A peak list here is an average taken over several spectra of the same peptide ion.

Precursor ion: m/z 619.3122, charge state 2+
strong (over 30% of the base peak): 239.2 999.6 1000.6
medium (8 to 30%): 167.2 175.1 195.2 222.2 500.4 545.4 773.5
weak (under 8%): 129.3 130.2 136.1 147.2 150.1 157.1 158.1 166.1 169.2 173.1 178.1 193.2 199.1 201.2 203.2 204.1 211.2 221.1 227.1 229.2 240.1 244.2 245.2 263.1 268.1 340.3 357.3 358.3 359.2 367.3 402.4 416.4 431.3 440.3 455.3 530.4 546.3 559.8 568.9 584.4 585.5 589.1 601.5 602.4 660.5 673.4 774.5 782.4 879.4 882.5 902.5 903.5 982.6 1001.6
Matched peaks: {"y1 +R": 175.1, "y3 +IQ": 416.4, "y4 +E": 545.4, "y5 +D": 660.5, "y6 +L": 773.5, "y7 +E": 902.5, "y8 +P": 999.6, "y8++": 500.4, "y9++ +H": 568.9, "b2 +TH": 239.2, "y1-H2O": 157.1, "y8-NH3": 982.6, "b2-H2O": 221.1, "b2-NH3": 222.2, "a2": 211.2, "y4 M+1": 546.3, "y6 M+1": 774.5, "y7 M+1": 903.5, "y8 M+1": 1000.6}
Shortlist:
* THPELDEIQR: 0.99
Elemental formula: C52H84N16O19
Explained intensity: 61%

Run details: The sample was sourced from Zea mays. Frag. method: HCD. Fragment masses are of low resolution, good to about 0.5 m/z.